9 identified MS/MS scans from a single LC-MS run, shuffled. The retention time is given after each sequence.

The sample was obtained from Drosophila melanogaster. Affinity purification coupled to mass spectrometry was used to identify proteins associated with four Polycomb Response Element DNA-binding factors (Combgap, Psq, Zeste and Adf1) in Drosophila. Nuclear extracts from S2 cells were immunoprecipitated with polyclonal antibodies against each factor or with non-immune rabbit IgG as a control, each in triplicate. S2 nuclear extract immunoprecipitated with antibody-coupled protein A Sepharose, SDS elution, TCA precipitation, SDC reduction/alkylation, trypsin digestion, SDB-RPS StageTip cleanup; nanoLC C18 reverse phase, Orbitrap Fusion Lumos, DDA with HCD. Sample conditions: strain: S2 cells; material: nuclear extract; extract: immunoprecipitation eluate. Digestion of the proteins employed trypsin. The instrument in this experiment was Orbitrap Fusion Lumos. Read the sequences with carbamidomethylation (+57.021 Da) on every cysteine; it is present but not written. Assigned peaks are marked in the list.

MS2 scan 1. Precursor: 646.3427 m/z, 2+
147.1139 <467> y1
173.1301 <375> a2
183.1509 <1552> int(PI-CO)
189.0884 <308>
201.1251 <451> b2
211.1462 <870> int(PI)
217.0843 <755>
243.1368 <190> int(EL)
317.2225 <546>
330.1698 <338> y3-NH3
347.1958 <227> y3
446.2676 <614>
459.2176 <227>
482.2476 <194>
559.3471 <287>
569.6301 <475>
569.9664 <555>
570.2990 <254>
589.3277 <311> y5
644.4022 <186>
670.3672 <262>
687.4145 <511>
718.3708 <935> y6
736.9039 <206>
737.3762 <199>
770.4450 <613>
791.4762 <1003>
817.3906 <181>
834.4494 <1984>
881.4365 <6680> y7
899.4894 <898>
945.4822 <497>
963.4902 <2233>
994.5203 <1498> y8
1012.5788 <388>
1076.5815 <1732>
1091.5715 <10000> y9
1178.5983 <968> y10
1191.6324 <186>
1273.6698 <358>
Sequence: LSPIYEELAEK (near certain)
Probable second peptide in the scan: TDLEM[Oxidation]QIEGLK/2 at m/z 646.82, with b2 217.0843, y3 317.2225, y4 446.2676, y5 559.3471, y6 687.4145, y7 834.4494, y8 963.4902, y9 1076.5815
RT: 50.0 min

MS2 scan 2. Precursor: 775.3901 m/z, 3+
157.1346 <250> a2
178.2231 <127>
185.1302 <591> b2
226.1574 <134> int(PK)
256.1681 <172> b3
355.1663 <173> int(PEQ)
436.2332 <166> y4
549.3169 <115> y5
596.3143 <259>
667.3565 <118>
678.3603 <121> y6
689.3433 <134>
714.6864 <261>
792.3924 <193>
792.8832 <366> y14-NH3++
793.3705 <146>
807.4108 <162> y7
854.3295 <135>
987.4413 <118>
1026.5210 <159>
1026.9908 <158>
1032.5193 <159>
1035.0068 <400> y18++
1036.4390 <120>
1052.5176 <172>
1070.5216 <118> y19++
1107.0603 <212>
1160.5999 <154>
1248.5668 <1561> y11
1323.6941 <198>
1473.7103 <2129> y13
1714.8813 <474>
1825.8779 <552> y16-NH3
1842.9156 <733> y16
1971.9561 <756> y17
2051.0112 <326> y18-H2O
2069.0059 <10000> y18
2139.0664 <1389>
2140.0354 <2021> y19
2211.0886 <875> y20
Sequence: LAAPEQLQPKPDNDEELGFGR (near certain)
RT: 43.4 min

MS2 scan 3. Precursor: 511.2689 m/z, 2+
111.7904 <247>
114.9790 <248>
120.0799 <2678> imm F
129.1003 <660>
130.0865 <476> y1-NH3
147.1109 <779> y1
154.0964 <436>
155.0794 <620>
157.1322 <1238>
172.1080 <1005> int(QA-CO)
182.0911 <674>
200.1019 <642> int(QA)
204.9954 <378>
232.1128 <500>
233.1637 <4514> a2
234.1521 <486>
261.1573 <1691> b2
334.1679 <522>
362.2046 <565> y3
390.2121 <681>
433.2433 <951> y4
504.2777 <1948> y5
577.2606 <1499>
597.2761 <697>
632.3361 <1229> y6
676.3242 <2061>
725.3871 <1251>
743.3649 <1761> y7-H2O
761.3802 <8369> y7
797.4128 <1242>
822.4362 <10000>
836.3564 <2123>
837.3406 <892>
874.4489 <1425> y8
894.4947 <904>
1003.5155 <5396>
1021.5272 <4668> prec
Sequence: FLEQAAQSK (near certain)
RT: 20.7 min

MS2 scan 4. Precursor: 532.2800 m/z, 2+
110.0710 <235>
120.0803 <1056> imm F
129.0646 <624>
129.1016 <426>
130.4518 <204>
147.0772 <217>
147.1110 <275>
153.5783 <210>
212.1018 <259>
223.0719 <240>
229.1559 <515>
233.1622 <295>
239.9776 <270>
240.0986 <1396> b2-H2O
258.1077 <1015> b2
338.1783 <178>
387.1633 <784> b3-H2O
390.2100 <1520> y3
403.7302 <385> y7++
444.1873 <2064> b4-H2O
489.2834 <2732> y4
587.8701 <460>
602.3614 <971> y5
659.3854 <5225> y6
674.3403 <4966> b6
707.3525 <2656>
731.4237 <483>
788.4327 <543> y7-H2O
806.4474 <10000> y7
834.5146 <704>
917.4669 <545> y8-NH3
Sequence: EQFGLVNTR (near certain)
RT: 35.0 min

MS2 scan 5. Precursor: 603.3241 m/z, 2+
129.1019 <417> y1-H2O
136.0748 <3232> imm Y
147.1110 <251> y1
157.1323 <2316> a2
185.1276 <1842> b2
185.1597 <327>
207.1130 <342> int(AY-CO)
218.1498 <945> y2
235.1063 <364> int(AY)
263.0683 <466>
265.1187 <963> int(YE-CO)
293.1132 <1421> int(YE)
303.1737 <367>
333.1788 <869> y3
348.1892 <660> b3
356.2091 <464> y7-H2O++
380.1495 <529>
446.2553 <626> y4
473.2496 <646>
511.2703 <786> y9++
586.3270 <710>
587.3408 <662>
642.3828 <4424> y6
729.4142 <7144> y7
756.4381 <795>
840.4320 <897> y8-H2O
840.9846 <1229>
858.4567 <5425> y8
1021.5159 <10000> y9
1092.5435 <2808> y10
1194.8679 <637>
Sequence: LAYESPVIDAK (near certain)
RT: 34.5 min

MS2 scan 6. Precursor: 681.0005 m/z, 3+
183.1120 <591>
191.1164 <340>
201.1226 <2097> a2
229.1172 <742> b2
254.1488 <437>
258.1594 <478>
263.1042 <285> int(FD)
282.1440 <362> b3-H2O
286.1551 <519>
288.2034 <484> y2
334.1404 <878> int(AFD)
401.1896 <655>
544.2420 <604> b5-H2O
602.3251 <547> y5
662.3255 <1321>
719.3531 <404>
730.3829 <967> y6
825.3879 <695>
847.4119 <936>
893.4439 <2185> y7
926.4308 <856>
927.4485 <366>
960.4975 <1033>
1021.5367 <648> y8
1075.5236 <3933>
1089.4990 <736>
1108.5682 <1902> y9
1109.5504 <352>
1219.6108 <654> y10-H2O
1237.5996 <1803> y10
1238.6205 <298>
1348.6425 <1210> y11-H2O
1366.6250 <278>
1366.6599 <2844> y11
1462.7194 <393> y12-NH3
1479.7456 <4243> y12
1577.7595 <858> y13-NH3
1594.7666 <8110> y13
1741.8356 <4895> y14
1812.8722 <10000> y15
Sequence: EVAFDLEESKYQNAELR (near certain)
Probable second peptide in the scan: GTLYTYPENFR/2 at m/z 680.83, with y5 662.3255, y6 825.3879, y7 926.4308, y8 1089.4990
RT: 45.0 min

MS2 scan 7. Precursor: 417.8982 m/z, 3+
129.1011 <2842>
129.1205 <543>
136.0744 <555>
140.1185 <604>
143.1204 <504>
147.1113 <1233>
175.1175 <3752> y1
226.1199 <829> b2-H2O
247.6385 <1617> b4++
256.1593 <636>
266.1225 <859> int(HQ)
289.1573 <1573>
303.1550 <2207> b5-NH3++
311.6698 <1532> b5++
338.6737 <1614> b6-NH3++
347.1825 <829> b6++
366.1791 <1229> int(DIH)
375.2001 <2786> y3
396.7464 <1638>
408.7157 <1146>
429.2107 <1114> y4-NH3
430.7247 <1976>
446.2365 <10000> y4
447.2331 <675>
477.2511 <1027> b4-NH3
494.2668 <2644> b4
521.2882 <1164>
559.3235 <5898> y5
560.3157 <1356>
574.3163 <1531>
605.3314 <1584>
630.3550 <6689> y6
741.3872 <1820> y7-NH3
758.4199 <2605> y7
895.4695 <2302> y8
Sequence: KDIHQALAAER (near certain)
RT: 17.5 min

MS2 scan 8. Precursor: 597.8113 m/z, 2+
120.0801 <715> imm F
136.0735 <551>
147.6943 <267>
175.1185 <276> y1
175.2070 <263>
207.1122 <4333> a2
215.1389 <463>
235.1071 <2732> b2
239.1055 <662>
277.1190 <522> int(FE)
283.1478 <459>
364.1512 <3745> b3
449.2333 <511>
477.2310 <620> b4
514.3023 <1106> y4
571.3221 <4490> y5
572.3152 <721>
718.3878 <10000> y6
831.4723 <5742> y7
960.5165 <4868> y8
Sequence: SFEIFGPIER (near certain)
RT: 60.5 min

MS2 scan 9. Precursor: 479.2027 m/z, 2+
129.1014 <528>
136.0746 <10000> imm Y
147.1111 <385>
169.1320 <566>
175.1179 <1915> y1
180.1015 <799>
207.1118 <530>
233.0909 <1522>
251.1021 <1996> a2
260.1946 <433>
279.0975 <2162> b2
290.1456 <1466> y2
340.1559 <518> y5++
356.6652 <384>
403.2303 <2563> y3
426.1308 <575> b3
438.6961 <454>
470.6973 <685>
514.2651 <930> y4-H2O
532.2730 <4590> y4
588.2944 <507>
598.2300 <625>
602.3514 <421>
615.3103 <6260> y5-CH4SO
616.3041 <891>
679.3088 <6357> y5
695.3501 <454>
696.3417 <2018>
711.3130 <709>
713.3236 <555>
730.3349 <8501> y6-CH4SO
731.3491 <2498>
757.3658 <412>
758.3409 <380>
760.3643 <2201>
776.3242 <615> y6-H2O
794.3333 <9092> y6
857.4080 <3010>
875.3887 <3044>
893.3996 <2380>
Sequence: YDM[Oxidation]EIDR (near certain)
RT: 18.5 min